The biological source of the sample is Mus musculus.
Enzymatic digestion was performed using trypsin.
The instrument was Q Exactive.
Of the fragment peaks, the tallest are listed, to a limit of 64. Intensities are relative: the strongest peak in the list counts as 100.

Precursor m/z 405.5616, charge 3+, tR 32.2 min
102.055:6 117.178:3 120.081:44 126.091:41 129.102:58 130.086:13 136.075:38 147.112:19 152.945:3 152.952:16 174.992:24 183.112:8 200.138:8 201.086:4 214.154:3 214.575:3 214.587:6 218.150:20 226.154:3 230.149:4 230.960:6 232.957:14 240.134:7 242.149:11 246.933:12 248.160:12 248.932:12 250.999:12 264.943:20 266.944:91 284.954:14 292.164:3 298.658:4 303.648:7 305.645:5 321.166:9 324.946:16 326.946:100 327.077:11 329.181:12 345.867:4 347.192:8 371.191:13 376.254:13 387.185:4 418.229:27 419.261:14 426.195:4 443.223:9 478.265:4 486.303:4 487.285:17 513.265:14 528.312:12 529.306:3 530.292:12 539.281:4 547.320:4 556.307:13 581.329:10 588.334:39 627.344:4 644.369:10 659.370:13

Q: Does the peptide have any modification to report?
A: Affirmative: acetylation on K7.

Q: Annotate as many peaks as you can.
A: 102.055 -> Imm-E, 126.091 -> Imm-K(ac)-NH3, 129.102 -> y1-H2O, 130.086 -> y1-NH3, 147.112 -> y1, 183.112 -> b2-NH3, 200.138 -> b2, 218.150 -> y2, 329.181 -> b3, 347.192 -> y3, 371.191 -> internal K(+42.01)AE, 418.229 -> y4, 426.195 -> b4-NH3, 443.223 -> b4, 528.312 -> a5, 539.281 -> b5-NH3, 556.307 -> b5, 588.334 -> y5, 627.344 -> b6, 659.370 -> y6

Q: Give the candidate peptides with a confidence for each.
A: AKENLAK(+42.01)AEAK
ID confidence: very strong

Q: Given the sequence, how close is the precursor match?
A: The error is -3.0 ppm, given a calculated m/z of 405.5628.

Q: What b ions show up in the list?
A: b2, b3, b4, b5 and b6.

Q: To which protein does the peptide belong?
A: Myosin-1 (Myh1, Q5SX40), residues 866 to 876.

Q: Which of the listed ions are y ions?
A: y1, y2, y3, y4, y5 and y6.